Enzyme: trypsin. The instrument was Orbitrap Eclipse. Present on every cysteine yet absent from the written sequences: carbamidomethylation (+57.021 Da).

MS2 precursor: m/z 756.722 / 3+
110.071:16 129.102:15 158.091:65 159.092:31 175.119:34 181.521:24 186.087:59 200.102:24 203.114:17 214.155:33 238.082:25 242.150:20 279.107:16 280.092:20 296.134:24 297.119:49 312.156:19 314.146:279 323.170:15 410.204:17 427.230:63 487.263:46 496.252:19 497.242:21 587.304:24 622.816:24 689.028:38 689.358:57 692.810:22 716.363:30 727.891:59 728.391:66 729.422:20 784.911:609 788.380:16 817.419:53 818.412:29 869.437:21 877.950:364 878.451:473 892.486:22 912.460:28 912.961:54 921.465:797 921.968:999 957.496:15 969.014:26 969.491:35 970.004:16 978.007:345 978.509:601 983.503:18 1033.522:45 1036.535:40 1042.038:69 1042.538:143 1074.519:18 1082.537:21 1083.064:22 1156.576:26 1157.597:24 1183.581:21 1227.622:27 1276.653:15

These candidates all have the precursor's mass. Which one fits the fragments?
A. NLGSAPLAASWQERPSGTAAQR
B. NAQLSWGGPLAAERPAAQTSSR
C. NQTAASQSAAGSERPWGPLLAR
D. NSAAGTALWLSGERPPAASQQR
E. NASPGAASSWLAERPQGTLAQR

The answer is B. How many b and y ions does each candidate match? 3 for A, 14 for B, 1 for C, 2 for D and 4 for E.

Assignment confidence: 0.99
Annotation: a2 158.091, imm W 159.092, y1 175.119, b2 186.087, int AQ 200.102, int QL-CO 214.155, int QL 242.150, b3-H2O 296.134, b3-NH3 297.119, b3 314.146, b4-NH3 410.204, b4 427.230, y9²⁺ 487.263, b5-H2O 496.252, y11²⁺ 587.304, y12²⁺ 622.816, y14²⁺ 727.891, y14²⁺+i 728.391, y16²⁺ 784.911, y8 817.419, y17-NH3²⁺ 869.437, y17²⁺ 877.950, y17²⁺+i 878.451, y18-H2O²⁺ 912.460, y18-NH3²⁺ 912.961, y18²⁺ 921.465, y18²⁺+i 921.968, y19-NH3²⁺ 969.491, y19²⁺ 978.007, y19²⁺+i 978.509, y20-NH3²⁺ 1033.522, y20²⁺ 1042.038, y20²⁺+i 1042.538, y11-NH3 1156.576